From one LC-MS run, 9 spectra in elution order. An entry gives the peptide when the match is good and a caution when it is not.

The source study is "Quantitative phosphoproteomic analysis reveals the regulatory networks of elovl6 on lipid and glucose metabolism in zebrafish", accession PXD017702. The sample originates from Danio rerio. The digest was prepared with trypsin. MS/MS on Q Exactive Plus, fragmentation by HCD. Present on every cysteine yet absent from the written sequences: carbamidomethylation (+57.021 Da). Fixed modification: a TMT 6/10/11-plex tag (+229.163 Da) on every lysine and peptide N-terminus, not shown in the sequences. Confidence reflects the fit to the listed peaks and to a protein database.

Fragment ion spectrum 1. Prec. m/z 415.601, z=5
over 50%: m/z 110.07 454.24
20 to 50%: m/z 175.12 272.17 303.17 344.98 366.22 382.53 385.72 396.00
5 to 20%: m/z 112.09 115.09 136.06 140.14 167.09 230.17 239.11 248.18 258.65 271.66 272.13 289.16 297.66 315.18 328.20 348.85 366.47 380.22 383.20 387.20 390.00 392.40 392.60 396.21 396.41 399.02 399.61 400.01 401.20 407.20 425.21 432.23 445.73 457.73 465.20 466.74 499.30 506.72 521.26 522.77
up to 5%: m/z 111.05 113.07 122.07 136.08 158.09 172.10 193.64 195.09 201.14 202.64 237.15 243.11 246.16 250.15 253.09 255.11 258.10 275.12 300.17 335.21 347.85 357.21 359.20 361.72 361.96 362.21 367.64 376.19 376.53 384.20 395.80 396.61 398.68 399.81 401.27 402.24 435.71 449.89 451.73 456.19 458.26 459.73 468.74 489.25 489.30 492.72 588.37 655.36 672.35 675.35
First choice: RSS[Phospho]SSDTHHDRPLNR 0.45 or RS[Phospho]SSSDTHHDRPLNR 0.30 or RSSS[Phospho]SDTHHDRPLNR 0.10
Too few site-determining ions to place the modification firmly.
From protein: FERM domain-containing protein 4B isoform X2 (frmd4bb, A0A8M3AV01)
Peaks accounted for (best match): 110.07 [imm H], 454.24 [y7^2], 382.53 [y9^3], 396.00 [precursor-98^5], 385.72 [y6^2], 175.12 [y1], 303.17 [y7^3], 348.85 [y8^3], 328.20 [y5^2], 465.20 [b6^2], 396.41 [precursor-98^5 13C2], 445.73 [y7-17^2], 499.30 [y4], 112.09 [imm R-17], 396.21 [precursor-98^5 13C], 239.11 [TH internal], 230.17 [cleaved tag], 466.74 [b7-98^2], 315.18 [b4-98^2], 271.66 [b3-98^2], 522.77 [y8^2], 506.72 [b7-18^2], 272.13 [y2-17], 289.16 [y2], 275.12 [HH internal], 158.09 [y1-17], 193.64 [b1^2], 396.61 [precursor-98^5 13C3], 456.19 [b6-18^2], 402.24 [y3], 253.09 [HD internal], 449.89 [y11^3], 250.15 [y4^2], 237.15 [b2^2], 398.68 [b5-18^2]

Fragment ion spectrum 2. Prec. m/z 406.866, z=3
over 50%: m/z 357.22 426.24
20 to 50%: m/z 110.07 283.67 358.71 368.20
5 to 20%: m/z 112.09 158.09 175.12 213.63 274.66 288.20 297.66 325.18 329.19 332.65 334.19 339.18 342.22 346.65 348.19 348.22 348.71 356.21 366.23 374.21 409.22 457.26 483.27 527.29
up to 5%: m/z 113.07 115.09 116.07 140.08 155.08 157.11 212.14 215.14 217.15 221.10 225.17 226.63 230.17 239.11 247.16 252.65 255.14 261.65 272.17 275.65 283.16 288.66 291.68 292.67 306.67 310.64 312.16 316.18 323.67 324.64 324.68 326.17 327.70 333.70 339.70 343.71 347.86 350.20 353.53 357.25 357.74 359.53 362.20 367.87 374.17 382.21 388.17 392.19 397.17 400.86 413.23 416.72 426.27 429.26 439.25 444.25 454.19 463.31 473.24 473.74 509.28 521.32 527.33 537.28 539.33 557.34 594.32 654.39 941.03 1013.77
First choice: GS[Phospho]THTPGPR 0.90 or GST[Phospho]HTPGPR 0.05
Too few site-determining ions to place the modification firmly.
Share of listed intensity explained: 36%
Bond coverage: 6 of 8
From protein: Eukaryotic translation initiation factor 4 gamma 1-like isoform X1 (eif4g1b, A0AC58HE06)
Peaks accounted for (best match): 426.24 [y4], 110.07 [imm H], 457.26 [b3-98], 297.66 [b4-98^2], 374.21 [precursor-98^3], 527.29 [y5], 175.12 [y1], 348.19 [b5-98^2], 213.63 [y4^2], 409.22 [y4-17], 329.19 [y3], 356.21 [b2-98], 112.09 [imm R-17], 346.65 [b4^2], 158.09 [y1-17], 255.14 [y2-17], 400.86 [precursor-18^3], 272.17 [y2], 388.17 [b5-18^2], 230.17 [cleaved tag], 323.67 [y6-18^2], 594.32 [b4-98], 397.17 [b5^2], 157.11 [y1-18], 509.28 [y5-18], 312.16 [y3-17], 454.19 [b2]

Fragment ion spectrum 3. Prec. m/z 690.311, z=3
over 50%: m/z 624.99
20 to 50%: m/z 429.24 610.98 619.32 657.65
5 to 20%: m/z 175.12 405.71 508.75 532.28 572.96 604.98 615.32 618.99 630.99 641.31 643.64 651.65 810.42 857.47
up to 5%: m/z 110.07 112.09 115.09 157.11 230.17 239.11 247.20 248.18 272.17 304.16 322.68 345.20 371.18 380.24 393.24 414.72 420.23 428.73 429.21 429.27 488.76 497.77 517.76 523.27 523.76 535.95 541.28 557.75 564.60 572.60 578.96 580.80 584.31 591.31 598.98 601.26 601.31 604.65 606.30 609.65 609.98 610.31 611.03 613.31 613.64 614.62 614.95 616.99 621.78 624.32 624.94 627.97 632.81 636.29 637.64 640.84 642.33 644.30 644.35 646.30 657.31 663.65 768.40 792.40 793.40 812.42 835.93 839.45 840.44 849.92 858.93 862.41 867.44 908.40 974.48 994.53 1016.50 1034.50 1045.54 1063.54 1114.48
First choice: DRLQDHS[Phospho]PS[Phospho]PSRER 0.98
Share of listed intensity explained: 30%
Bond coverage: 7 of 13
From protein: Tight junction protein ZO-2b isoform X1 (tjp2b, A0AB32U188)
Peaks accounted for: 657.65 [precursor-98^3], 429.24 [b5^2], 532.28 [b7-98^2], 175.12 [y1], 857.47 [b5], 810.42 [y7-98], 405.71 [y7-98^2], 322.68 [y5^2], 110.07 [imm H], 112.09 [imm R-17], 345.20 [b1], 1114.48 [y9-98], 497.77 [b6^2], 230.17 [cleaved tag], 1063.54 [b7-98], 840.44 [b5-17], 420.23 [b5-18^2], 488.76 [b6-18^2], 157.11 [y1-18], 908.40 [y7], 644.35 [y5], 994.53 [b6], 304.16 [y2], 839.45 [b5-18], 580.80 [b8-98^2], 557.75 [y9-98^2]

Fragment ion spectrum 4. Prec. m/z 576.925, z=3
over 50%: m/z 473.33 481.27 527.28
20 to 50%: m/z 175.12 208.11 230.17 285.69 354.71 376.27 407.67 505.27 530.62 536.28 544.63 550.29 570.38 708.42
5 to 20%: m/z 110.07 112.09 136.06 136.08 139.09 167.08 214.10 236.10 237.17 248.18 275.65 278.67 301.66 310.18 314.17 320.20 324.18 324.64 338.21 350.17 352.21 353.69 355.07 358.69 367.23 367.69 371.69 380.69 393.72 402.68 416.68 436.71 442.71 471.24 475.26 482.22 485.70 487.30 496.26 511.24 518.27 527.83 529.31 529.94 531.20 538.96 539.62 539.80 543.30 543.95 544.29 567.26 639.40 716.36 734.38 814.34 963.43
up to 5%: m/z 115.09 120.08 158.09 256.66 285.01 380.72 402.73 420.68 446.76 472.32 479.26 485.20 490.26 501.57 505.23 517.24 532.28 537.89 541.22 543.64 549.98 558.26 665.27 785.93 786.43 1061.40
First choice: HNS[Phospho]PSCS[Phospho]PPK 0.98
Share of listed intensity explained: 39%
Bond coverage: 7 of 9
From protein: T-complex protein 11-like protein 2 isoform X1 (tcp11l2, A0AC58J673)
Peaks accounted for: 473.33 [y2], 481.27 [b2], 550.29 [b3-98], 407.67 [b5-18^2], 376.27 [y1], 570.38 [y3], 285.69 [y3^2], 230.17 [cleaved tag], 367.23 [b1], 275.65 [b3-98^2], 367.69 [b5-98^2], 110.07 [imm H], 814.34 [b5-18], 324.64 [b3^2], 734.38 [b5-98], 639.40 [y4-98], 237.17 [y2^2], 416.68 [b5^2], 320.20 [y4-98^2], 531.20 [b7-98^2], 324.18 [b4-98^2], 1061.40 [b7-98]

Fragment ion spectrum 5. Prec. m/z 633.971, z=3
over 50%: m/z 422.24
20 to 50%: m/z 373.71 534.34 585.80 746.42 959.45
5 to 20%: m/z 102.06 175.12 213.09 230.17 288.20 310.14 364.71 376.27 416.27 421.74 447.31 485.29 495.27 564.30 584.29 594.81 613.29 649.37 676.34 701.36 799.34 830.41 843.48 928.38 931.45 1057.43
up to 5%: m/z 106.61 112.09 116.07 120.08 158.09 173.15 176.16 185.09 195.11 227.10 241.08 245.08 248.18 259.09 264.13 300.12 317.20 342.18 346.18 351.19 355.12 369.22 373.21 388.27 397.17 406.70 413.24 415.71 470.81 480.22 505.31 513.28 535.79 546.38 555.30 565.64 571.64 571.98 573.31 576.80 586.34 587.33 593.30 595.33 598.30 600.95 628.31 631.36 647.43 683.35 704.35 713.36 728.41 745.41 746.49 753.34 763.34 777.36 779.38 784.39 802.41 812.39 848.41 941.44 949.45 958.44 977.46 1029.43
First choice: SVS[Phospho]TDEEPPDSAK 0.85 or SVST[Phospho]DEEPPDSAK 0.10
Too few site-determining ions to place the modification firmly.
Share of listed intensity explained: 64%
Bond coverage: 10 of 12
From protein: Negative elongation factor E (nelfe, Q1LWQ2)
Peaks accounted for (best match): 422.24 [y6^2], 959.45 [b7-98], 746.42 [y5], 373.71 [y5^2], 534.34 [y3], 701.36 [b5-98], 376.27 [y1], 649.37 [y4], 830.41 [b6-98], 1057.43 [b7], 447.31 [y2], 230.17 [cleaved tag], 843.48 [y6], 102.06 [imm E], 213.09 [PD internal], 799.34 [b5], 364.71 [y5-18^2], 310.14 [PPD internal], 416.27 [b2], 485.29 [b3-98], 928.38 [b6], 413.24 [y6-18^2], 317.20 [b1], 185.09 [PD-28 internal], 241.08 [EE-18 internal], 397.17 [PPDS internal], 245.08 [DE internal], 300.12 [PDS internal], 227.10 [EP internal], 388.27 [a2], 1029.43 [a7], 728.41 [y5-18], 195.11 [PP internal], 259.09 [EE internal], 631.36 [y4-18]

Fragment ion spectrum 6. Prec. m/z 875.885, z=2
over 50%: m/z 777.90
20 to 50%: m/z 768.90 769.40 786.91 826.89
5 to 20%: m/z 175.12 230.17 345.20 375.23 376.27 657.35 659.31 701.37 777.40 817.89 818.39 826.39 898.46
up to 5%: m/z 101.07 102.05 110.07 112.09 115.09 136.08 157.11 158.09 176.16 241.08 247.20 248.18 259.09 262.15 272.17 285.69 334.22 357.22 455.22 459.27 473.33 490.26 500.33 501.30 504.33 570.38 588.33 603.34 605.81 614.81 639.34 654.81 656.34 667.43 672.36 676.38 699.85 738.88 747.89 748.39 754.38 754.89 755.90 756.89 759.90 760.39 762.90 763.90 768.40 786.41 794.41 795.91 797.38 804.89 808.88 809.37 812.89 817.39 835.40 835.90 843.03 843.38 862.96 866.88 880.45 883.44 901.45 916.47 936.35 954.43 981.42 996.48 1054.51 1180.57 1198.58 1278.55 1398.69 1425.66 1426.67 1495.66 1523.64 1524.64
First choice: DRSS[Phospho]PES[Phospho]LDLSR 0.98
Share of listed intensity explained: 28%
Bond coverage: 9 of 11
From protein: Prospero homeobox protein 1a isoform X1 (prox1a, A0AC58HM34)
Peaks accounted for: 826.89 [precursor-98^2], 375.23 [y3], 657.35 [b4-98], 175.12 [y1], 898.46 [y8-98], 230.17 [cleaved tag], 345.20 [b1], 112.09 [imm R-17], 357.22 [y3-18], 262.15 [y2], 672.36 [y6-98], 501.30 [b2], 102.05 [imm E], 603.34 [y5], 490.26 [y4], 157.11 [y1-18], 1278.55 [b9-98], 158.09 [y1-17], 883.44 [b6-98], 588.33 [b3], 981.42 [b6], 866.88 [precursor-18^2]

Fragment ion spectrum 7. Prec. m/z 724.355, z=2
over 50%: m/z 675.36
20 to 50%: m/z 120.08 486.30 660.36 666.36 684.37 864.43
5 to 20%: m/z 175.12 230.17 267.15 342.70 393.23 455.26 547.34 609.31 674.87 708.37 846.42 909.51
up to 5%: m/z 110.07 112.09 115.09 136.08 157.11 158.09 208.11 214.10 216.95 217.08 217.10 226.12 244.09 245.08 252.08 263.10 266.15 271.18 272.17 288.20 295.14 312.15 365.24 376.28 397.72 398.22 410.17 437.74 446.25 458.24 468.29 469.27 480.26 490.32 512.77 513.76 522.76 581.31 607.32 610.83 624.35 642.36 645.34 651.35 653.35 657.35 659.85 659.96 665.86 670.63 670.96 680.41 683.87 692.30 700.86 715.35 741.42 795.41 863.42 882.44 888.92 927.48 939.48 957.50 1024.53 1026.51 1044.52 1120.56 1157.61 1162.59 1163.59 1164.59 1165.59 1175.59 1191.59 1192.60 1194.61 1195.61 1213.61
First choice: YSEVSS[Phospho]PTLR 0.99
Share of listed intensity explained: 48%
Bond coverage: 8 of 9
From protein: Neuron navigator 2 isoform X1 (nav2a, A0A8M9QCH2)
Peaks accounted for: 675.36 [precursor-98^2], 486.30 [y4], 864.43 [b6-98], 175.12 [y1], 230.17 [cleaved tag], 609.31 [b3], 708.37 [b4], 393.23 [b1], 288.20 [y2], 957.50 [y9-98], 365.24 [a1], 715.35 [precursor-18^2], 468.29 [y4-18], 795.41 [b5], 480.26 [b2], 271.18 [y2-17], 581.31 [a3], 469.27 [y4-17], 112.09 [imm R-17], 158.09 [y1-17], 741.42 [y7-98], 642.36 [y6-98], 136.08 [imm Y], 157.11 [y1-18], 217.08 [SE internal]

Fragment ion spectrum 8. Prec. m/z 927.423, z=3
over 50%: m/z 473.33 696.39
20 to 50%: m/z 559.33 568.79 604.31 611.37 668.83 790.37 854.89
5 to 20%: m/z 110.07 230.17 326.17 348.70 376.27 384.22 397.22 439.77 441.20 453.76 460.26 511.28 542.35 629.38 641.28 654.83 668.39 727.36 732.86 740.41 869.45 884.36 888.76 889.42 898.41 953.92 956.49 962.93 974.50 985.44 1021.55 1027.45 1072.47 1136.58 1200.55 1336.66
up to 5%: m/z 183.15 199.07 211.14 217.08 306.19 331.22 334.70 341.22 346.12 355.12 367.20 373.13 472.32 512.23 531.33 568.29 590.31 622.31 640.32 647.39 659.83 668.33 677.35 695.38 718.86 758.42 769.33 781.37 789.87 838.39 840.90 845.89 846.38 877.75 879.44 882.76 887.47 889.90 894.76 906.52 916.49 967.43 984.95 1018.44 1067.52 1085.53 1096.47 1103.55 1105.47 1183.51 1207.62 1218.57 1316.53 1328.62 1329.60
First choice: TEVHPLDDAEQDESEESS[Phospho]PK 0.99
Share of listed intensity explained: 79%
Bond coverage: 19 of 19
From protein: Protein DEK isoform X1 (dek, A0AC58HHC0)
Peaks accounted for: 473.33 [y2], 696.39 [b4], 568.79 [b8^2], 790.37 [b12^2], 559.33 [b3], 668.83 [b10^2], 604.31 [b9^2], 854.89 [b13^2], 732.86 [b11^2], 511.28 [b7^2], 629.38 [y4-98], 348.70 [b4^2], 460.26 [b2], 668.39 [a4], 230.17 [cleaved tag], 376.27 [y1], 542.35 [y3-98], 453.76 [b6^2], 1027.45 [b16^2], 441.20 [PLDD internal], 397.22 [b5^2], 1072.47 [y7], 326.17 [PLD internal], 110.07 [imm H], 962.93 [b15^2], 1136.58 [b8], 898.41 [b14^2], 727.36 [y4], 1336.66 [b10], 641.28 [PLDDAE internal], 953.92 [b15-18^2], 974.50 [y7-98], 1021.55 [b7], 985.44 [y6], 781.37 [b12-18^2], 758.42 [y5-98], 183.15 [PL-28 internal], 640.32 [y3], 838.39 [y5-18], 1207.62 [b9], 531.33 [a3], 512.23 [PLDDA internal], 1105.47 [b18-98^2], 906.52 [b6], 1218.57 [y9-98], 846.38 [b13-17^2], 887.47 [y6-98], 1316.53 [y9], 967.43 [y6-18], 889.90 [b14-17^2], 1103.55 [y8-98], 211.14 [PL internal], 217.08 [ES internal], 659.83 [b10-18^2], 894.76 [precursor-98^3], 355.12 [EQD-18 internal], 1018.44 [b16-18^2], 373.13 [EQD internal], 1183.51 [y8-18], 346.12 [ESE internal], 845.89 [b13-18^2], 199.07 [ES-18 internal], 331.22 [b1], 622.31 [y3-18]

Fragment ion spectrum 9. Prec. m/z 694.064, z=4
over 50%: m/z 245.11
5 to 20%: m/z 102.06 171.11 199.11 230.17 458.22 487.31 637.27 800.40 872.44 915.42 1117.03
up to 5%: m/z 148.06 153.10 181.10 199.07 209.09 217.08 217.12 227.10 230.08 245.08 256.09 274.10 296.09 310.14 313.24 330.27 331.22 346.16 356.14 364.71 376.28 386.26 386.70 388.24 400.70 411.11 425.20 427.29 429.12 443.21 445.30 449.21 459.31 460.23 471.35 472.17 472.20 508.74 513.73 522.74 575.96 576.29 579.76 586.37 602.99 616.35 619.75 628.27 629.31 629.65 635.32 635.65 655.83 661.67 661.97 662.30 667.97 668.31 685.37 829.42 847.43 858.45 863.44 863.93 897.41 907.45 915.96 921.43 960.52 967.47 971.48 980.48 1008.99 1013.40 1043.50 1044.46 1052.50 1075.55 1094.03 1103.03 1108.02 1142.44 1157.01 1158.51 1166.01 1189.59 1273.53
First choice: TGVES[Phospho]DDENDLKSEGSEPTPE 0.99
Share of listed intensity explained: 69%
Bond coverage: 11 of 20
From protein: Myosin-9a isoform X1 (myh9a, A0A8M2BD16)
Peaks accounted for: 245.11 [y2], 487.31 [b3], 171.11 [PT-28 internal], 230.17 [cleaved tag], 199.11 [PT internal], 872.44 [b12-98^2], 1117.03 [b17-98^2], 915.42 [b7-98], 102.06 [imm E], 800.40 [b6-98], 1044.46 [b8-98], 425.20 [y4-18], 443.21 [y4], 616.35 [b4], 388.24 [b2], 227.10 [y2-18], 980.48 [b14-98^2], 459.31 [a3], 217.08 [SE internal], 1273.53 [b10-98], 148.06 [y1], 921.43 [b12^2], 915.96 [b13-98^2], 199.07 [SE-18 internal], 586.37 [DLK internal], 245.08 [DE internal], 181.10 [PT-18 internal], 1013.40 [b7], 256.09 [SEG-18 internal], 1008.99 [b15-98^2], 331.22 [b1], 274.10 [SEG internal], 685.37 [b5-98], 471.35 [LK internal], 230.08 [ND internal], 1052.50 [b16-98^2], 427.29 [KS-18 internal], 346.16 [y3], 1166.01 [b17^2], 1157.01 [b17-18^2], 1142.44 [b8], 445.30 [KS internal], 1158.51 [b9-98], 472.20 [ENDL internal]